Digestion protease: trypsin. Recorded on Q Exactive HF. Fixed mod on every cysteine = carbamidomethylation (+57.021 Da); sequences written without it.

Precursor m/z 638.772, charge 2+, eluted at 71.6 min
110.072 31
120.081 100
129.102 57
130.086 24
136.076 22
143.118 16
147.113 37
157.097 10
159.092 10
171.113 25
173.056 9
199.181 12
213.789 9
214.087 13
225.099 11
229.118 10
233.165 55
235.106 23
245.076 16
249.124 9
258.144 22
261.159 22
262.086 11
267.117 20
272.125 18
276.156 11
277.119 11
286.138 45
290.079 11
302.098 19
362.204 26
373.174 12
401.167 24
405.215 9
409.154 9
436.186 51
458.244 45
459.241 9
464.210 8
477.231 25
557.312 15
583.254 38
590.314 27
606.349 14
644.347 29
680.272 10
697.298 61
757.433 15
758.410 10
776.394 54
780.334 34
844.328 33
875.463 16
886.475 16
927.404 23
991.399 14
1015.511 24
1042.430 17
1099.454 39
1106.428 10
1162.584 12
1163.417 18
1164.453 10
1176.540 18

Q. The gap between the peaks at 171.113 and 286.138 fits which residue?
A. Between the peaks lies a gap of 115.025, matching aspartate (D), for which the residue mass is 115.027.

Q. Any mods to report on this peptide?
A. Yes. Present: oxidation on M5.

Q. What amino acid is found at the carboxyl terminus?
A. Lysine, i.e. K.

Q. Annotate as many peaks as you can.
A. 147.113 is y1, 276.156 is y2, 436.186 is y3, 583.254 is y4, 697.298 is y5, 844.328 is y6, 991.399 is y7, 1106.428 is y8, 171.113 is b2, 286.138 is b3, 129.102 is y1-H2O, 130.086 is y1-NH3, 680.272 is y5-NH3, 780.334 is y6-CH4SO, 927.404 is y7-CH4SO, 1042.430 is y8-CH4SO, 1099.454 is y9-CH4SO, 143.118 is a2, 258.144 is a3, 409.154 is int FM[Oxidation]N, 120.081 is Imm-F

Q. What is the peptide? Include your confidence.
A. LGDFM[Oxidation]NFCEK (99%)
Further peaks fit a co-eluting peptide: VGDEVWLDSQK [z=2] - 157.097 is b2, 272.125 is b3, 362.204 is y3, 401.167 is b4, 477.231 is y4, 590.314 is y5, 776.394 is y6, 875.463 is y7